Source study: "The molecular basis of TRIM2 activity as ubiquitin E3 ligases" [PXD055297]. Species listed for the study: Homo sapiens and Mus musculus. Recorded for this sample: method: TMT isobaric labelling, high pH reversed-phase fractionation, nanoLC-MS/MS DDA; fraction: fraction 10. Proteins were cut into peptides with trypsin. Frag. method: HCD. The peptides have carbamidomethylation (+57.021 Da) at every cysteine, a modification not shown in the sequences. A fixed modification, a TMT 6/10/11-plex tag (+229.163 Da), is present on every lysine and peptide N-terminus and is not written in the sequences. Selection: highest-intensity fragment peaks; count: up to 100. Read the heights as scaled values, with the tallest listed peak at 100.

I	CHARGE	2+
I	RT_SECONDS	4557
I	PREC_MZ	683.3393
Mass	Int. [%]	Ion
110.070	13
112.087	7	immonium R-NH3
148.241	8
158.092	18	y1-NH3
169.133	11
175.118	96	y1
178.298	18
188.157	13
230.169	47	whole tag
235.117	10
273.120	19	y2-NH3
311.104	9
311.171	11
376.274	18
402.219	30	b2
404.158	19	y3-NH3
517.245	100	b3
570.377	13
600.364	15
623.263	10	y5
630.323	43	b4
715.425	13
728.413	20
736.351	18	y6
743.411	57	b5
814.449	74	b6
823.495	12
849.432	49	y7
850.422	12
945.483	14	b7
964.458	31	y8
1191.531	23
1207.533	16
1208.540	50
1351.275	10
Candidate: GDDLLAMMDR (0.99)
Modified residues: only the fixed ones
Formula: C53[13C]4H97N14[15N]O19S2
Calculated mass: 1364.6631 Da
Precursor error: +0.7 ppm
Intensity explained: 68%
Backbone bonds with an ion: 7 of 9
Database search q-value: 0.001